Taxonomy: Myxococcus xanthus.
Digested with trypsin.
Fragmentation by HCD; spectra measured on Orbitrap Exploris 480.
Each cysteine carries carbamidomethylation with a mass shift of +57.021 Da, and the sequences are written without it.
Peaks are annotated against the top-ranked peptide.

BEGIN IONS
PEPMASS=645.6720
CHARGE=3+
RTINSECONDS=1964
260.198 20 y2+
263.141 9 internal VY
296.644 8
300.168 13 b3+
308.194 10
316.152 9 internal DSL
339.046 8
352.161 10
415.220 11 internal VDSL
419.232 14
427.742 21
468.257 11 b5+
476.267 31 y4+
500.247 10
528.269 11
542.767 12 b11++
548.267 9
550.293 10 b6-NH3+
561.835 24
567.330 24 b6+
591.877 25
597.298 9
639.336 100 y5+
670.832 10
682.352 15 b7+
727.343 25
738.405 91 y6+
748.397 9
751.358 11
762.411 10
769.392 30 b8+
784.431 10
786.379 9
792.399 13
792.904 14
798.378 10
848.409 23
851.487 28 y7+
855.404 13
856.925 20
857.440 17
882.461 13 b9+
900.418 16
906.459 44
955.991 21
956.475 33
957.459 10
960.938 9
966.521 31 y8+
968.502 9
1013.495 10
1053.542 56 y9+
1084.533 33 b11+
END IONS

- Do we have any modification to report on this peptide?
  No, none.

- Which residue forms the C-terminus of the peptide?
  K, that is, lysine.

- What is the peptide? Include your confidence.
  #1 GKNPAVDSLSDIVYSELK (99%)

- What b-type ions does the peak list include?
  b3, b5, b6, b7, b8, b9 and b11.

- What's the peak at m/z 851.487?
  The peak at m/z 851.487 is assigned to y7+, which represents the last 7 residues (IVYSELK), charge 1+.

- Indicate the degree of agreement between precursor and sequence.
  Error in ppm: -2.8 (calculated m/z 645.6738).

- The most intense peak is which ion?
  Identity of m/z 639.336: y5+ - the last 5 residues (YSELK), charge 1+.